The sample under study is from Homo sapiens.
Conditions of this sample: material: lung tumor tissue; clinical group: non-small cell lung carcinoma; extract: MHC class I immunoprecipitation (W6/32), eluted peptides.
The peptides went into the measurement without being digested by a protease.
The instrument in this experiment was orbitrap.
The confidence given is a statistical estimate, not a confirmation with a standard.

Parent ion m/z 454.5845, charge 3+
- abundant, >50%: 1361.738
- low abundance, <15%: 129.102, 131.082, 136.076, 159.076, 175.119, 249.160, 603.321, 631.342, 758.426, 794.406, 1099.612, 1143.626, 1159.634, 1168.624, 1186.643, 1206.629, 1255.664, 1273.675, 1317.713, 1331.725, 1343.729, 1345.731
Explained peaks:
* 175.119 = y1 +R
* 159.076 = b2 +AS
* 758.426 = b7
* 1099.612 = y9-NH3
* 1186.643 = y10-NH3
* 1273.675 = y11-NH3
* 131.082 = a2
* 1361.738 = prec
Candidates:
1) ASSSRIRAAWTR, 90%
Modifications: none
Calculated mass: 1360.7324 Da
Precursor mass error: -0.5 ppm
Intensity explained: 82%
From protein: Nidogen-1 (NID1, P14543)
Location: 3-14
Protein's organism: Homo sapiens
Precursor neutral mass: 1360.732 Da